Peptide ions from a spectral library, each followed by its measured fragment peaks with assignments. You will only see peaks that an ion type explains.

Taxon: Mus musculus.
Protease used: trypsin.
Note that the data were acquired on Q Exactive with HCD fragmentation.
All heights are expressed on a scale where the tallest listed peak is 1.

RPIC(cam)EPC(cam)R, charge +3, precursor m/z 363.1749
84.045;0.39 immonium E-H2O
86.097;1.00 immonium L/I
102.055;0.45 immonium E
112.087;0.14 immonium R-NH3
133.043;0.54 immonium C(cam)
157.108;0.07 y1-H2O+
158.092;0.09 y1-NH3+
175.118;0.64 y1+
216.604;0.24 y3++
237.134;0.06 b2-NH3+
254.160;0.63 b2+
258.090;0.06 int. PC(cam)
290.079;0.10 int. C(cam)E
318.122;0.11 y2-NH3+
335.148;0.21 y2+
339.249;0.17 a3+
349.233;0.11 b3-H2O+
367.244;0.60 b3+
415.174;0.10 y3-NH3+
432.201;1.00 y3+
499.280;0.11 a4+
527.274;0.20 b4+
543.233;0.21 y4-H2O+
561.244;0.09 y4+
628.322;0.08 a5+
656.315;0.05 b5+
703.261;0.05 y5-H2O+
721.273;0.05 y5+
Confidence: high

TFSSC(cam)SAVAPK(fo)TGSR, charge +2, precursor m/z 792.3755
120.080;0.11 immonium F
133.042;0.11 immonium C(cam)
157.060;0.03 int. SS-H2O
175.071;0.03 int. SS
175.118;0.08 y1+
221.128;0.68 a2+
230.059;0.02 int. SC(cam)-H2O
235.107;0.03 int. FS
248.069;0.06 int. SC(cam)
249.122;0.32 b2+
254.149;0.05 int. PK(fo)
258.144;0.02 int. K(fo)T
301.096;0.04 int. C(cam)SA-H2O
317.090;0.08 int. SSC(cam)-H2O
318.144;0.09 b3-H2O+
319.106;0.05 int. C(cam)SA
319.172;0.07 y3+
325.185;0.02 int. APK(fo)
335.101;0.04 int. SSC(cam)
336.154;0.09 b3+
337.185;0.02 int. PK(fo)T-H2O
355.196;0.03 int. PK(fo)T
405.175;0.07 b4-H2O+
406.138;0.02 int. SC(cam)SA
418.174;0.03 int. C(cam)SAV
420.219;0.09 y4+
565.205;0.02 b5-H2O+
576.309;0.03 y5+
655.351;0.02 y6-H2O+
656.334;0.08 y6-NH3+
673.361;1.00 y6+
723.273;0.05 b7-H2O+
726.387;0.03 y7-H2O+
727.373;0.05 y7-NH3+
744.397;1.00 y7+
822.341;0.02 b8-H2O+
843.466;0.54 y8+
914.503;0.34 y9+
1001.534;0.47 y10+
1161.565;0.20 y11+
1248.597;0.15 y12+
1335.630;0.24 y13+
Confidence: fairly high

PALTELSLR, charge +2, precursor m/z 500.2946
70.066;1.00 immonium P
74.060;0.02 immonium T
84.045;0.01 immonium E-H2O
86.097;0.19 immonium L/I
102.055;0.01 immonium E
112.087;0.01 immonium R-NH3
141.102;0.58 a2+
157.133;0.02 int. AL-CO
158.092;0.02 y1-NH3+
169.097;0.79 b2+
173.128;0.01 int. LS-CO
175.118;0.13 y1+
185.128;0.01 int. AL
187.143;0.01 int. LT-CO
197.128;0.02 int. LT-H2O
201.123;0.02 int. LS
215.138;0.03 int. LT
231.097;0.02 int. TE
271.175;0.02 y2-NH3+
282.180;0.09 b3+
288.203;0.02 y2+
326.170;0.02 int. LTE-H2O
344.181;0.02 int. LTE
358.208;0.03 y3-NH3+
365.217;0.02 b4-H2O+
375.234;0.06 y3+
383.228;0.02 b4+
407.244;0.01 y7-H2O++
442.763;0.01 y8-H2O++
471.292;0.02 y4-NH3+
488.318;0.16 y4+
491.291;0.01 precursor-H2O++
599.350;0.02 y5-H2O+
617.360;0.15 y5+
700.397;0.02 y6-H2O+
718.407;0.43 y6+
813.480;0.03 y7-H2O+
831.491;0.44 y7+
884.518;0.02 y8-H2O+
902.528;0.33 y8+
Confidence: high